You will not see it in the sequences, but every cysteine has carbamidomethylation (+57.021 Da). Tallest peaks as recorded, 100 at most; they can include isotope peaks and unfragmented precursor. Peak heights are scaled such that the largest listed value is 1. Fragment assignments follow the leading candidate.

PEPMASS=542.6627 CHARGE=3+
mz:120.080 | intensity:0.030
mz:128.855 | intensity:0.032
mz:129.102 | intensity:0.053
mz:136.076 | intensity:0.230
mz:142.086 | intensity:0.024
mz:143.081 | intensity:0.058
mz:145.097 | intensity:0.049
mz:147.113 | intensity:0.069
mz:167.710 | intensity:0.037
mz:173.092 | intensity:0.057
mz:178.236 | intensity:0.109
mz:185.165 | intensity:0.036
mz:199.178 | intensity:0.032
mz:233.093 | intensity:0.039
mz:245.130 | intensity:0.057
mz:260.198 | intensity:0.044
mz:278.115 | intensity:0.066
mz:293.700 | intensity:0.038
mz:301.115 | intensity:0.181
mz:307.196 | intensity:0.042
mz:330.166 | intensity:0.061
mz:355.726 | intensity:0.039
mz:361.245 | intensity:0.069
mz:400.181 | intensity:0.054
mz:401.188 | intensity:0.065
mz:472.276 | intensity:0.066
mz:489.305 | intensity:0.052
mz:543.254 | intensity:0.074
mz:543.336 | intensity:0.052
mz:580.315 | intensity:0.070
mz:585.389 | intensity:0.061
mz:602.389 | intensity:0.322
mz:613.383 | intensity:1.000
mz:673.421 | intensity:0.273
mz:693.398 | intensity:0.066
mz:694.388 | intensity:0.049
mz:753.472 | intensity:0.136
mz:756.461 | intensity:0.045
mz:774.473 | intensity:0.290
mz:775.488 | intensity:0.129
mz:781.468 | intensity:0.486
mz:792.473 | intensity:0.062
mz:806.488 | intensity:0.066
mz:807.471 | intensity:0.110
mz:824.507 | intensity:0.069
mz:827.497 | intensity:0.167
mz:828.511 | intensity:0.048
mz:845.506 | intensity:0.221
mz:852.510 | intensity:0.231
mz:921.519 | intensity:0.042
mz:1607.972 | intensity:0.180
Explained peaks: imm(F) at 120.080 | y1-H2O at 129.102 | internal-AA at 143.081 | internal-AT-CO at 145.097 | y1 at 147.113 | internal-AT at 173.092 | a2 at 185.165 | internal-PF at 245.130 | y2 at 260.198 | b5(2+) at 307.196 | b6(2+) at 355.726 | y3 at 361.245 | y4-NH3 at 472.276 | y4 at 489.305 | a5 at 585.389 | y5 at 602.389 | b5 at 613.383 | y6 at 673.421 | y7-H2O at 756.461 | y7 at 774.473 | b7 at 781.468 | y8-H2O at 827.497 | y8 at 845.506 | b8 at 852.510
Peptide matches:
  VLRPFPAATALQTLK (prob. 99%)
Modifications: none; Molecular formula: C76H128N20O19; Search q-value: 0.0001; Observed mass: 1624.966 Da; Residues whose order the peaks leave open: V1-F5

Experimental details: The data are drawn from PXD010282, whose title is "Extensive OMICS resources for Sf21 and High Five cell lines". Species listed for the study: Spodoptera frugiperda and Trichoplusia ni. Sample details: strain: High Five; material: cells; extract: tryptic peptides, high pH reversed-phase prefractionated; method: MaxQuant Andromeda peak list, HCD FTMS. The protease here was trypsin. Note that fragments of known charge are reported as if singly charged.